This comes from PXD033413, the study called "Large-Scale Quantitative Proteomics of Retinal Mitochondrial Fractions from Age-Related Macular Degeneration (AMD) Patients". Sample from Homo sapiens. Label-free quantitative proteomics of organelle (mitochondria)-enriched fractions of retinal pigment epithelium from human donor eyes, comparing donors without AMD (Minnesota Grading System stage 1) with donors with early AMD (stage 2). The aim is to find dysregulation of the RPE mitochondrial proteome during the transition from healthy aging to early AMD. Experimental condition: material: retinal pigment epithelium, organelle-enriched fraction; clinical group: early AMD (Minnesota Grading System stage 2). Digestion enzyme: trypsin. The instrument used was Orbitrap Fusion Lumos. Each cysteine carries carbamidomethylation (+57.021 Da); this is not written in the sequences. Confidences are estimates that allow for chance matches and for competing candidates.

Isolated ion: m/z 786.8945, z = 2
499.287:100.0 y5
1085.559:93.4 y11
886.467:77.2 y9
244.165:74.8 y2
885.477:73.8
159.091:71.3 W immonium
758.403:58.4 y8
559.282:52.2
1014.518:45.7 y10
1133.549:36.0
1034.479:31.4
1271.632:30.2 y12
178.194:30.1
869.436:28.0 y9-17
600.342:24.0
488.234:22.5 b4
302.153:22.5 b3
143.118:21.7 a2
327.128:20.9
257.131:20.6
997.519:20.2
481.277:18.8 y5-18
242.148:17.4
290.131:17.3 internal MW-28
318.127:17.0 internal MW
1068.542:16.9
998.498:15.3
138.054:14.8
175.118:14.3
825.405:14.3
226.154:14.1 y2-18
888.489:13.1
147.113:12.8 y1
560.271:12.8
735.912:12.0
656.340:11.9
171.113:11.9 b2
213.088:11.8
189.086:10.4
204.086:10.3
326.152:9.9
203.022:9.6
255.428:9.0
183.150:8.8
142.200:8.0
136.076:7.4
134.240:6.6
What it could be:
1. GLMWAQQGTTPGTPK	99%
Calculated monoisotopic mass: 1571.7766 Da
Error: -1.4 ppm
Taxon: Homo sapiens
Measured neutral mass: 1571.774 Da
Residues whose order the peaks leave open: G1-L2, G8-T10, P11-T13